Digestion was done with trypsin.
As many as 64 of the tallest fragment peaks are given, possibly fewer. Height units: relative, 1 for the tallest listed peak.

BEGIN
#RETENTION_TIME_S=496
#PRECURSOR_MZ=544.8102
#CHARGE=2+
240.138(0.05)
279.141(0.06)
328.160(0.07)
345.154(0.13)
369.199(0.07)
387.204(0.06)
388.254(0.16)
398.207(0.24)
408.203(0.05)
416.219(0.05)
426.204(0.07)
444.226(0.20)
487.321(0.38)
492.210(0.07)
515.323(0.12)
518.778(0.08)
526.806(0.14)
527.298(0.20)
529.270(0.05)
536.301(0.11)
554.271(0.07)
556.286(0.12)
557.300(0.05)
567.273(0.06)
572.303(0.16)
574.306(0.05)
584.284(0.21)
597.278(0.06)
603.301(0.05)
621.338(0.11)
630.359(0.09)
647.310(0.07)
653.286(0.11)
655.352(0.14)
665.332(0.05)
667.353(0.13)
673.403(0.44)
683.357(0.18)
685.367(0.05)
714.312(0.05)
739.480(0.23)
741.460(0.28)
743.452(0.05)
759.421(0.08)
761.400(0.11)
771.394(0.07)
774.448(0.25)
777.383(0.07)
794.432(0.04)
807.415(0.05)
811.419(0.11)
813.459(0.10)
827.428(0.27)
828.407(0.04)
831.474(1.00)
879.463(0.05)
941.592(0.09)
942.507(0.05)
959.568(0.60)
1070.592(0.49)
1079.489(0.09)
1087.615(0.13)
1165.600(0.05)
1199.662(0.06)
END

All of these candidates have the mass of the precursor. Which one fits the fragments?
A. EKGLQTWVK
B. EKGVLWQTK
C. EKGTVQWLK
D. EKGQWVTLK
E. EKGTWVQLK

Final answer: E, EKGTWVQLK. b and y ions with a match: 4 for A, 4 for B, 6 for C, 4 for D and 8 for E.

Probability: 99%
Fragment matches: b2-H2O at 240.138, internal GTW at 345.154, internal TWV at 387.204, y3 at 388.254, b4-H2O at 398.207, b4 at 416.219, internal GTWV at 444.226, y4 at 487.321, internal WVQL at 527.298, precursor-NH3²⁺ at 536.301, b5-H2O at 584.284, y5 at 673.403, b6-H2O at 683.357, y6 at 774.448, b7-H2O at 811.419, y7-H2O at 813.459, y7 at 831.474, b8 at 942.507, y8 at 959.568